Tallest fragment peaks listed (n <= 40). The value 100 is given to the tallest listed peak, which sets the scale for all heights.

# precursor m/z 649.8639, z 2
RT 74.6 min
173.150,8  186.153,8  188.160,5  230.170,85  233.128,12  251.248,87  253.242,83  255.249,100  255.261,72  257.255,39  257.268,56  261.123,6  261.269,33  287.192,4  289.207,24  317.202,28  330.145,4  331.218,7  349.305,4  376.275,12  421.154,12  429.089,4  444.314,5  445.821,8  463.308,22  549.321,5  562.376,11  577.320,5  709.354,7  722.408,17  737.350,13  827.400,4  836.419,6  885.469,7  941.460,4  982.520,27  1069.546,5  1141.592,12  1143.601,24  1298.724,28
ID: [TMT6plex]-SPYC[Carbamidomethyl]VSK[TMT6plex], probability 0.99
Formula: C52[13C]8H97N11[15N]2O16S | Monoisotopic mass: 1297.7106 Da | Bonds covered: 6 of 6 | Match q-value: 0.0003
Identified fragments:
173.150,8(unassigned)  186.153,8(unassigned)  188.160,5(unassigned)  230.170,85(intact tag)  233.128,12(unassigned)  251.248,87(unassigned)  253.242,83(unassigned)  255.249,100(unassigned)  255.261,72(unassigned)  257.255,39(unassigned)  257.268,56(unassigned)  261.123,6(unassigned)  261.269,33(unassigned)  287.192,4(unassigned)  289.207,24(a1)  317.202,28(b1)  330.145,4(unassigned)  331.218,7(unassigned)  349.305,4(unassigned)  376.275,12(y1)  421.154,12(unassigned)  429.089,4(unassigned)  444.314,5(unassigned)  445.821,8(unassigned)  463.308,22(y2)  549.321,5(a3)  562.376,11(y3)  577.320,5(b3)  709.354,7(a4)  722.408,17(y4)  737.350,13(b4)  827.400,4(unassigned)  836.419,6(b5)  885.469,7(y5)  941.460,4(unassigned)  982.520,27(y6)  1069.546,5(unassigned)  1141.592,12(unassigned)  1143.601,24(unassigned)  1298.724,28(precursor)

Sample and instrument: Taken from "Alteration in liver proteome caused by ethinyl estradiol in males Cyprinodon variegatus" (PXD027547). The sample derives from Cyprinodon variegatus. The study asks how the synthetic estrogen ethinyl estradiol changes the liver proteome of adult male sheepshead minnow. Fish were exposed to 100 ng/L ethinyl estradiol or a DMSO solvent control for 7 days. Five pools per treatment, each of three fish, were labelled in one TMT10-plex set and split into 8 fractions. Experimental condition: run type: fraction series; material: liver; sex: male; TMT mix: 5 ethinyl estradiol 100 ng/L pools and 5 solvent control (DMSO) pools; time: 7 days exposure. Digestion enzyme: trypsin. Instrument: LTQ Orbitrap Elite.